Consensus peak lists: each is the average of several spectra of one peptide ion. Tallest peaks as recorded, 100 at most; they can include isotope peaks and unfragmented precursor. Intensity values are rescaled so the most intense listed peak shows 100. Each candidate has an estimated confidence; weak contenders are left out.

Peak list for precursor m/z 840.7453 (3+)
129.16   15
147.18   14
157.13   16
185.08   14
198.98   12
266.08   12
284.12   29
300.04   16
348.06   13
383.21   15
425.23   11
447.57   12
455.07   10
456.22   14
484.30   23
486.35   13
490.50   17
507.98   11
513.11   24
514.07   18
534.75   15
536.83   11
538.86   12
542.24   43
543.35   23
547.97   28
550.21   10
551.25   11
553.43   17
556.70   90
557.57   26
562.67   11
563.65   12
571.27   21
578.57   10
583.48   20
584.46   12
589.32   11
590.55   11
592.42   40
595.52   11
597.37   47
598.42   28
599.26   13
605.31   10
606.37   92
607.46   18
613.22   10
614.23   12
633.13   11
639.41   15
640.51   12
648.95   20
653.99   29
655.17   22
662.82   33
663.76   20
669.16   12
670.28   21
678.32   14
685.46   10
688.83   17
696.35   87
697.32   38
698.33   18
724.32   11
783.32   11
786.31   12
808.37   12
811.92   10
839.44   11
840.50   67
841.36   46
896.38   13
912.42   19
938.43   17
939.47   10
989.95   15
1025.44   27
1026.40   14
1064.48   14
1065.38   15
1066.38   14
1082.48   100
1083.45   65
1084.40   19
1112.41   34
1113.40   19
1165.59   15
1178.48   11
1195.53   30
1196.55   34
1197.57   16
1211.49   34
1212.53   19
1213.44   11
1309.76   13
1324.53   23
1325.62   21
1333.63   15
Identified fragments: 147.18 = y1, 284.12 = y2, 383.21 = y3, 484.30 = y4, 599.26 = y5, 696.35 = y6, 1026.40 = y9, 1083.45 = y10, 1196.55 = y11, 989.95 = y18^2+, 1082.48 = y20^2+, 185.08 = b2, 300.04 = b3, 542.24 = b6, 896.38 = b9, 1112.41 = b11, 556.70 = b11^2+, 1211.49 = b12, 606.37 = b12^2+, 1324.53 = b13, 662.82 = b13^2+, 266.08 = y2-H2O, 678.32 = y6-H2O, 808.37 = y7-NH3, 597.37 = b12-H2O^2+, 1178.48 = b23-H2O^2+ or y11-H2O, 697.32 = y6 isotope, 1084.40 = y10 isotope, 1113.40 = b11 isotope, 1197.57 = y11 isotope, 1212.53 = b12 isotope, 1325.62 = b13 isotope
Best hit: SPDGGKPEQTDVLIGSNQ(+0.98)PDTVHK, probability 0.55 or SPDGGKPEQTDVLIGSN(+0.98)QPDTVHK, probability 0.40
Localization is not certain.

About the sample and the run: Derived from Zea mays. The peptide ions were fragmented by HCD. The fragment scans are low resolution (about ±0.5 m/z).